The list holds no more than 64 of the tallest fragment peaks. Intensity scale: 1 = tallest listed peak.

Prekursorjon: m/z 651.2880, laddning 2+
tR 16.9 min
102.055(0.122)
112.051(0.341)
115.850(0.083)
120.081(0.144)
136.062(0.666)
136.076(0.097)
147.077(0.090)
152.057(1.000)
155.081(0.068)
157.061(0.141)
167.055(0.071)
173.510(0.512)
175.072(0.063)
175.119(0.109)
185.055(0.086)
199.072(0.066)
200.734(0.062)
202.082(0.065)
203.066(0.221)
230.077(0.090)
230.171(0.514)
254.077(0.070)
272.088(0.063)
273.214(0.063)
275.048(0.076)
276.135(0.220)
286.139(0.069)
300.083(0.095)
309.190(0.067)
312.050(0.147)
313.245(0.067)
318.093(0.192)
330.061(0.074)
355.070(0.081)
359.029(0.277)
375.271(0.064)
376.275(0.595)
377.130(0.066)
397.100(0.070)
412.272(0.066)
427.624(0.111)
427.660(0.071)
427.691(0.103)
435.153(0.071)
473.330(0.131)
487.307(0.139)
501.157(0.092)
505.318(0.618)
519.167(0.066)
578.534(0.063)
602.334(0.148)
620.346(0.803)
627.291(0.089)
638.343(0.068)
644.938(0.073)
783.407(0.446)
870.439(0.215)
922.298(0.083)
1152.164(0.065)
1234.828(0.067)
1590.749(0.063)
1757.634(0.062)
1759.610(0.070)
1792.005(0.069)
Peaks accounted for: y_1 +K[TMT6plex] 376.28; y_2 +E 505.32; y_3 +D 620.35; y_4 +Y 783.41; y_5 +S 870.44; b_2 +SD 203.07; b_3 +D 318.09; b_5 +NS 519.17; y_2-H2O 487.31; y_3-H2O 602.33; b_2-H2O 185.06; b_3-H2O 300.08; b_5-H2O 501.16; a_2 175.07; imm. E 102.06; imm. Y 136.08; tag ion 230.17
Leading candidate: SDDNSYDEK[TMT6plex] (confidence 99%)
Chemical formula: C50[13C]4H81N12[15N]O24; Mass error: -0.6 ppm; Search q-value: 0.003; Protein: Serine--tRNA ligase, cytoplasmic (SARS1, P49591); Organism: Homo sapiens; Neutral mass: 1300.561 Da; Order taken from the database: S1-D2

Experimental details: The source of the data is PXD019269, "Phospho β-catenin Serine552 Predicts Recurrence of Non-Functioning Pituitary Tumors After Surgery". The sample material stems from Homo sapiens. For digestion, trypsin was used. The instrument in this experiment was LTQ Orbitrap; ions were fragmented by HCD.